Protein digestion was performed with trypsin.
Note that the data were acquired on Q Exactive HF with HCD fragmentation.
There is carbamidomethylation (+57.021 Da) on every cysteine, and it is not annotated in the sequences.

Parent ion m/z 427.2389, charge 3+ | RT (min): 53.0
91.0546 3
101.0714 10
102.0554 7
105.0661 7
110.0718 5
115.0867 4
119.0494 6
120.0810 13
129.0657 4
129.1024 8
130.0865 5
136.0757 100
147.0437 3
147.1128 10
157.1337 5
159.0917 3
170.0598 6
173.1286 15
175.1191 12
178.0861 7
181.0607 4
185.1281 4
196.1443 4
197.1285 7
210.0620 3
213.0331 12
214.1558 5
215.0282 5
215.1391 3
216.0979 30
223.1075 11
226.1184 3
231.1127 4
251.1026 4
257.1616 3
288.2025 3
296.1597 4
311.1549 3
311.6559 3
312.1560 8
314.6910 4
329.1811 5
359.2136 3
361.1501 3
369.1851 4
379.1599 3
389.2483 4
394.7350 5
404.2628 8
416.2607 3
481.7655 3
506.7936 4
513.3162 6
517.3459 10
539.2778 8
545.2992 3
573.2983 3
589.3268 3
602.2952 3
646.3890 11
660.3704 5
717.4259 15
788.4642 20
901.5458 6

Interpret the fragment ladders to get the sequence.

The precursor m/z of 427.2389 at charge 3+ translates to a neutral mass of 1278.695 Da.

y ladder, read from the C-terminal end, beginning with water plus a proton (19.018):
y1 147.1128: +128.0950 = K
y3 404.2628: +257.1500 = tentatively E + K, or R + T, order unknown
y4 517.3459: +113.0831 = L/I
y5 646.3890: +129.0431 = E
y6 717.4259: +71.0369 = A
y7 788.4642: +71.0383 = A
y8 901.5458: +113.0816 = L/I
Mass difference, last y ion to MH+: 378.16 = an unread stretch

b series | from N-terminus | start H+ (1.007):
b2 251.1026: +250.0953 = tentatively S + Y, order unknown
b3 379.1599: +128.0573 = Q

Sequence with mass gaps: [gap 250.0953]QLAAEL[gap 257.1500]K. Read L as L or I.

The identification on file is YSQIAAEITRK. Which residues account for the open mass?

YS weighs 250.095, for the gap of 250.0953.
TR weighs 257.149, for the gap of 257.1500.
Peptide mass: 1278.693 Da (calculated).

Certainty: almost certain
Interpreted peaks:
imm. Y: 136.0757
int. SQ: 216.0979
y7: 788.4642
y6: 717.4259
y5: 646.3890
a2: 223.1075
imm. Q: 101.0714
y1: 147.1128
y4: 517.3459
y3: 404.2628
y1-H2O: 129.1024
imm. E: 102.0554
int. IT-H2O: 197.1285
y8: 901.5458
int. IA-CO: 157.1337
y1-NH3: 130.0865
int. SQI: 329.1811
y7(2+): 394.7350
y9-NH3(2+): 506.7936
y5-H2O(2+): 314.6910
b2: 251.1026
int. IA: 185.1281
b3: 379.1599
b3-H2O: 361.1501
y6(2+): 359.2136
int. IT: 215.1391